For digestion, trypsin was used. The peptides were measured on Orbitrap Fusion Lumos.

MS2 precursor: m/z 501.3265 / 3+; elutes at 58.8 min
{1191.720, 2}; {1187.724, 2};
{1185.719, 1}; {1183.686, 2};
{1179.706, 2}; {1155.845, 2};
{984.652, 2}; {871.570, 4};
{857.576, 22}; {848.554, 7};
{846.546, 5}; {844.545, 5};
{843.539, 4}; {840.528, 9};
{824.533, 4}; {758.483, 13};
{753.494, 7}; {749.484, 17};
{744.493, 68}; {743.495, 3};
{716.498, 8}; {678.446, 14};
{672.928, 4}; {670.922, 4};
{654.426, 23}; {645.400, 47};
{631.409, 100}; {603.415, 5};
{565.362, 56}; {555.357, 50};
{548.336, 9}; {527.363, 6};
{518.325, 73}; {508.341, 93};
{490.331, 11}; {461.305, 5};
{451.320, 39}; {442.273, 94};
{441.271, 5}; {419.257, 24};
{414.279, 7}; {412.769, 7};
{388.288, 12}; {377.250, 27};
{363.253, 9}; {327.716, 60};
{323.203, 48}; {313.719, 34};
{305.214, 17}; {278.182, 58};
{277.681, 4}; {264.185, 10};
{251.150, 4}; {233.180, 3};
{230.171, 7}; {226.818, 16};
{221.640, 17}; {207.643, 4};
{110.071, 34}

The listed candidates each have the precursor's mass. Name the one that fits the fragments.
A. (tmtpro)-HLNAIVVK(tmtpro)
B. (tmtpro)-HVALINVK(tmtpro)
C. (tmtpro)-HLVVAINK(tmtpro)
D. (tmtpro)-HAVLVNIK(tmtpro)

Answer: C

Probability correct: 99%
Annotated peaks: b1 (442.273), b3++ (327.716), b2++ (278.182), y2 (565.362), b2 (555.357), y1 (451.320), imm(H) (110.071), b4++ (377.250), b3 (654.426), y4 (749.484), tag ion (305.214), b1++ (221.640), y3 (678.446), y2-NH3 (548.336), b4 (753.494), b5++ (412.769), y5 (848.554), a1 (414.279), a2 (527.363), b5 (824.533)